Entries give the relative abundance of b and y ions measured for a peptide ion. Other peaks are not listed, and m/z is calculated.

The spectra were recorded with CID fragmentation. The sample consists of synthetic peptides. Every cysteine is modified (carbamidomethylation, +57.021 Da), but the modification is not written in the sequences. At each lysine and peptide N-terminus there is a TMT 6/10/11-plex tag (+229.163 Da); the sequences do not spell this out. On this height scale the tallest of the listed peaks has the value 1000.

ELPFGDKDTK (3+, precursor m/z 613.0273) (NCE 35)
(359.21 230) b1
(376.28 30) y1
(472.30 300) b2
(475.31 1000) y4++
(477.32 460) y2
(532.82 30) y5++
(561.33 100) y6++
(569.35 10) b3
(592.35 40) y3
(623.37 20) b7++
(634.87 40) y7++
(680.88 660) b8++
(683.39 660) y8++
(716.42 30) b4
(731.40 30) b9++
(739.93 320) y9++
(773.44 10) b5
(888.47 470) b6
(949.61 20) y4

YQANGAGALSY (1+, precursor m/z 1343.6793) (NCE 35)
(393.23 80) b1
(521.29 340) b2
(592.33 230) b3
(706.37 430) b4
(752.36 30) y8
(763.39 300) b5
(834.43 600) b6
(891.45 380) b7
(951.45 20) y10
(962.49 1000) b8
(1075.57 720) b9
(1162.61 400) b10

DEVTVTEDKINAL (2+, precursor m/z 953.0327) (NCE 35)
(345.20 200) b1
(474.24 460) b2
(573.31 350) b3
(674.36 350) b4
(716.42 20) y11++
(738.40 570) b9++
(773.42 380) b5
(780.94 250) y12++
(787.52 910) y5
(794.95 720) b10++
(851.97 880) b11++
(874.47 230) b6
(887.49 620) b12++
(902.55 260) y6
(1003.51 170) b7
(1031.59 170) y7
(1118.54 1000) b8
(1132.64 610) y8
(1231.71 220) y9
(1332.76 390) y10
(1431.83 200) y11
(1475.80 30) b9
(1560.87 120) y12
(1588.88 20) b10